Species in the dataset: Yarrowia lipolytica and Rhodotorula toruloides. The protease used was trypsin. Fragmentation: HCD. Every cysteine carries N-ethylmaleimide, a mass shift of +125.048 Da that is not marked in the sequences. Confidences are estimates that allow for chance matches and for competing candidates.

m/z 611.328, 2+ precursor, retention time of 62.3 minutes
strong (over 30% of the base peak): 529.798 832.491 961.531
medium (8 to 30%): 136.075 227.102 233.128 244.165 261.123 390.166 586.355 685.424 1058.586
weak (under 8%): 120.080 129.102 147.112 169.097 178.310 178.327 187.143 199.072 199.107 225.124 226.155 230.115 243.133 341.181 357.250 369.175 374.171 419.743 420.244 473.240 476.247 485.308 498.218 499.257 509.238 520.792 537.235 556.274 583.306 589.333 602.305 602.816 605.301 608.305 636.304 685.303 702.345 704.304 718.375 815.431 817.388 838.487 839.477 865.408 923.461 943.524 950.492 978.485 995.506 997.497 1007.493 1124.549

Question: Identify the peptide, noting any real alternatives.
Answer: YPEFVTQLPK
Estimated probability: 99%

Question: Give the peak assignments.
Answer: 147.112 -> y1 +K | 244.165 -> y2 +P | 357.250 -> y3 +L | 485.308 -> y4 +Q | 586.355 -> y5 +T | 685.424 -> y6 +V | 832.491 -> y7 +F | 961.531 -> y8 +E | 1058.586 -> y9 +P | 529.798 -> y9++ | 261.123 -> b2 +YP | 390.166 -> b3 +E | 537.235 -> b4 +F | 636.304 -> b5 +V | 865.408 -> b7 +TQ | 978.485 -> b8 +L | 129.102 -> y1-H2O | 226.155 -> y2-H2O | 943.524 -> y8-H2O | 520.792 -> y9-H2O++ | 233.128 -> a2 | 509.238 -> a4 | 608.305 -> a5 | 950.492 -> a8 | 602.816 -> precursor-NH3++ | 199.107 -> internal PE-CO | 227.102 -> internal PE | 230.115 -> internal TQ | 374.171 -> internal PEF | 473.240 -> internal PEFV | 476.247 -> internal FVTQ | 702.345 -> internal PEFVTQ | 120.080 -> immonium F | 136.075 -> immonium Y